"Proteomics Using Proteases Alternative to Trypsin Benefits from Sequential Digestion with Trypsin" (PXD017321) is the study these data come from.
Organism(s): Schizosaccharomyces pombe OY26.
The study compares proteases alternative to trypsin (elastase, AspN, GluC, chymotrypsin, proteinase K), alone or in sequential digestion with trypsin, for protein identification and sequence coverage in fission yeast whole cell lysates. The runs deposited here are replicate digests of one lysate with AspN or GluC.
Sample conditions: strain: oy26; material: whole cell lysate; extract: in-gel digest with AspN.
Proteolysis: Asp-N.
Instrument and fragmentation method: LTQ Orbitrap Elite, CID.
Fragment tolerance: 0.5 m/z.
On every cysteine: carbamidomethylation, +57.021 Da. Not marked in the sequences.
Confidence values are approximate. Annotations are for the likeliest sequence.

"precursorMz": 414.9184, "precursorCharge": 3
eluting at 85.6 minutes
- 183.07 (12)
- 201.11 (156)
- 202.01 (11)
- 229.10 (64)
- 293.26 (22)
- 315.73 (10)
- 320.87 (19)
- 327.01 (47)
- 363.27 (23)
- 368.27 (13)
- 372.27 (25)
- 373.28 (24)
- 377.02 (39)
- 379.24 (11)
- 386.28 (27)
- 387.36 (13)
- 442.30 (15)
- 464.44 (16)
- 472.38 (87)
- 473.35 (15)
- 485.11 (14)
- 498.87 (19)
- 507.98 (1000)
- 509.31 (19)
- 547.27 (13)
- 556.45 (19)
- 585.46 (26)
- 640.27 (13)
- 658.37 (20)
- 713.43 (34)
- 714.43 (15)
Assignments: a2 at 201.11 | b2 at 229.10 | y5(2+) at 293.26 | y4 at 472.38 | y4 isotope at 473.35 | y9(2+) at 507.98 | y5 at 585.46 | b6 at 658.37
Best candidate: DLSRGEIVKLI
Confidence: very strong
Mods: none
Molecular formula: C55H99N15O17
Monoisotopic mass: 1241.7343 Da
Mass error: -0.8 ppm
Bonds covered: 3 of 10
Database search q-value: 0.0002
Taxon: Schizosaccharomyces pombe
Precursor neutral mass: 1241.733 Da
Residues whose order the peaks leave open: D1-L2, S3-E6, V8-I11